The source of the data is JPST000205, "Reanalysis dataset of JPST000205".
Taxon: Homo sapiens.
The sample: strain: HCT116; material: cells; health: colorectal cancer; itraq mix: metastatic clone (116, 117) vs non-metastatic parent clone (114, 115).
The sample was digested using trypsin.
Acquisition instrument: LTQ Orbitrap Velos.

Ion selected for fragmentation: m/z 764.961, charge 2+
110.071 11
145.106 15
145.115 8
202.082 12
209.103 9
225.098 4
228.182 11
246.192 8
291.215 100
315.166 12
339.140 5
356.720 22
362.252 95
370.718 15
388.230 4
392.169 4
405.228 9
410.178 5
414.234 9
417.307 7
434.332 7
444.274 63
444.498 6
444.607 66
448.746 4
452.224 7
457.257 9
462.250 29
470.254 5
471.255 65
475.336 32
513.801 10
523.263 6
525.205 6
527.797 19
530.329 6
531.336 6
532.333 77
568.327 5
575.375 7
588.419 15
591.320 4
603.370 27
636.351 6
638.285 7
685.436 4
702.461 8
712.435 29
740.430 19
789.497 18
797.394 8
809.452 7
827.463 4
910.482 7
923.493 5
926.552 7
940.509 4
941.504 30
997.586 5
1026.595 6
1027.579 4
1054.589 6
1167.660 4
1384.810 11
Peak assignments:
  291.22 y1
  362.25 y2
  475.34 y3
  588.42 y4
  702.46 y5
  789.50 y6
  926.55 y7
  997.59 y8
  417.31 b1
  532.33 b2
  603.37 b3
  740.43 b4
  827.46 b5
  414.23 b5++
  941.50 b6
  471.26 b6++
  1054.59 b7
  527.80 b7++
  685.44 y5-NH3
  809.45 b5-H2O
  405.23 b5-H2O++
  923.49 b6-H2O
  462.25 b6-H2O++
  575.38 a3
  712.44 a4
  1026.60 a7
  202.08 int SN
  209.10 int AH
  225.10 int HS
  315.17 int SNL
  339.14 int HSN
  410.18 int AHSN
  452.22 int HSNL
  110.07 Imm-H
  145.11 tag ion
Top candidate: [iTRAQ4plex]-K[iTRAQ4plex]DAHSNLLAK[iTRAQ4plex] (very high)
Mods: an iTRAQ 4-plex tag on the N-terminus, an iTRAQ 4-plex tag on K1 and an iTRAQ 4-plex tag on K10
Molecular formula: C59[13C]9H117N18[15N]3O18
Intensity explained: 69%
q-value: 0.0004
Source protein: Protein NipSnap homolog 2 (NIPSNAP2, O75323)
Protein's organism: Homo sapiens
Neutral mass: 1527.907 Da
Order not fixed by the main ion series: none